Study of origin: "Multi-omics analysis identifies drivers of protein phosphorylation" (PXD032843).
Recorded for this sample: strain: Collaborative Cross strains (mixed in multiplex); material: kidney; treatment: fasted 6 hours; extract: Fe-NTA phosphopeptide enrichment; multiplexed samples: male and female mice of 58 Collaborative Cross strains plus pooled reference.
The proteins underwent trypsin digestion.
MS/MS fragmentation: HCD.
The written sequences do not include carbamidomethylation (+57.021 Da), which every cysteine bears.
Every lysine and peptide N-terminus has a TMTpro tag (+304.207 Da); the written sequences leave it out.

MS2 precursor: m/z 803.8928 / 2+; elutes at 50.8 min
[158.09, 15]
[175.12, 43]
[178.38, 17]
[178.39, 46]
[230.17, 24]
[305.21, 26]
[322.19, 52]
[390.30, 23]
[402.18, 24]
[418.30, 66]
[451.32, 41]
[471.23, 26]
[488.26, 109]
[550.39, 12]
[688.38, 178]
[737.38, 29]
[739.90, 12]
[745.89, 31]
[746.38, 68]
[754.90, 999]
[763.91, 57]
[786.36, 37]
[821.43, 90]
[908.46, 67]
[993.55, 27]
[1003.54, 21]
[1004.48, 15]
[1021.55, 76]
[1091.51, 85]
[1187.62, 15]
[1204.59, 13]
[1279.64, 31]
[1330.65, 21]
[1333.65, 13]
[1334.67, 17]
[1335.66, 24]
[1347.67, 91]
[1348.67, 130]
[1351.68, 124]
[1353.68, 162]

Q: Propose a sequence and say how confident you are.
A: ISSNDSLPS(+79.97)FR
Match probability: 0.99

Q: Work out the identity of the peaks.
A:
m/z 175.12: y1
m/z 322.19: y2
m/z 418.30: b1
m/z 821.43: b5
m/z 908.46: b6
m/z 1021.55: b7
m/z 158.09: y1-NH3
m/z 488.26: y4-H3PO4
m/z 1004.48: y9-H3PO4
m/z 1091.51: y10-H3PO4
m/z 1003.54: b7-H2O
m/z 1187.62: b9-H3PO4
m/z 390.30: a1
m/z 993.55: a7
m/z 754.90: precursor-H3PO4 2+
m/z 305.21: cleaved tag

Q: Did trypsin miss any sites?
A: No missed sites.

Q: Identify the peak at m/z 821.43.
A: Assignment for m/z 821.43: b5, i.e. the first 5 residues (ISSND), charge 1+.

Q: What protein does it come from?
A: Rho GTPase-activating protein 18 (Arhgap18, Q8K0Q5), residues 255 to 265.